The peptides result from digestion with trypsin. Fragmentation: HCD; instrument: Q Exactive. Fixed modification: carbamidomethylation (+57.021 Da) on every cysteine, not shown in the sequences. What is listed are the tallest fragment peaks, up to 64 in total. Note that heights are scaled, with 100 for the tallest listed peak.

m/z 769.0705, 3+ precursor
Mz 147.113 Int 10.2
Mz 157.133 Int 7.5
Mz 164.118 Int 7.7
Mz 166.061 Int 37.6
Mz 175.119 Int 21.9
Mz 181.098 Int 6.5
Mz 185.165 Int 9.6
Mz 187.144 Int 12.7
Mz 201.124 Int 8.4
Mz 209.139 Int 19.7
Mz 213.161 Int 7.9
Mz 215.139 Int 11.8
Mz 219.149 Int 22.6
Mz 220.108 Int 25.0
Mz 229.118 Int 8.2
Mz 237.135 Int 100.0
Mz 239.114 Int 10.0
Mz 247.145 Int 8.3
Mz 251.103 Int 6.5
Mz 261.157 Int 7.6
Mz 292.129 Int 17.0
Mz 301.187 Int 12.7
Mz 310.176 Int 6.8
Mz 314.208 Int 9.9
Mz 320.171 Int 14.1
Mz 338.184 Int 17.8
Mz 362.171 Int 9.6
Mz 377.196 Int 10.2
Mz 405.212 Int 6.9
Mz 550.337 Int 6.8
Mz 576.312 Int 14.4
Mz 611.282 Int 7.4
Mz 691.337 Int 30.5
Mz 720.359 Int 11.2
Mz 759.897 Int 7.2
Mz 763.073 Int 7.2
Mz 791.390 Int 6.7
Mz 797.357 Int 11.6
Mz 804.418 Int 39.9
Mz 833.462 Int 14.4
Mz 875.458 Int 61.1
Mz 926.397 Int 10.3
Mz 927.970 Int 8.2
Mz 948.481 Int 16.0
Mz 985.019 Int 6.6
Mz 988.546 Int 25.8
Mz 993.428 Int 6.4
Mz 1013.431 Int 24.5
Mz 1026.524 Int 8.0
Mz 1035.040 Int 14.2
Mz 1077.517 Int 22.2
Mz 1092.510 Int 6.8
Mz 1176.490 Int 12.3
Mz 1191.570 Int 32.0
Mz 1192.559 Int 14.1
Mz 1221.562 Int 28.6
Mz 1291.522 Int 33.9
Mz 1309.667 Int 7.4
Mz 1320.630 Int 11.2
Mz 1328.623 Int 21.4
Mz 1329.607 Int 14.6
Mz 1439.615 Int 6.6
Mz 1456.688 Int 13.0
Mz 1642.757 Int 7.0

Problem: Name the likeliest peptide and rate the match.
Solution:
- VHTIVISVQHNEDITLEAMR 99%

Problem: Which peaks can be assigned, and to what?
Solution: 175.119 = y(1); 209.139 = a(2); 237.135 = b(2); 314.208 = internal TIV; 320.171 = b(3)-18; 338.184 = b(3); 377.196 = y(3); 550.337 = b(5); 763.073 = parent-18^3+; 833.462 = y(7); 927.970 = y(16)^2+; 948.481 = y(8); 1026.524 = y(18)-17^2+; 1035.040 = y(18)^2+; 1077.517 = y(9); 1191.570 = y(10); 1328.623 = y(11); 1456.688 = y(12)
Probable second peptide in the scan: YQLEKEDSVEVLAIDNTSVR, charge 3, m/z 770.06; its peaks: 292.129 = b(2); 405.212 = b(3); 576.312 = y(5); 691.337 = y(6); 791.390 = b(6); 804.418 = y(7); 875.458 = y(8); 988.546 = y(9); 1221.562 = b(10); 1320.630 = b(11)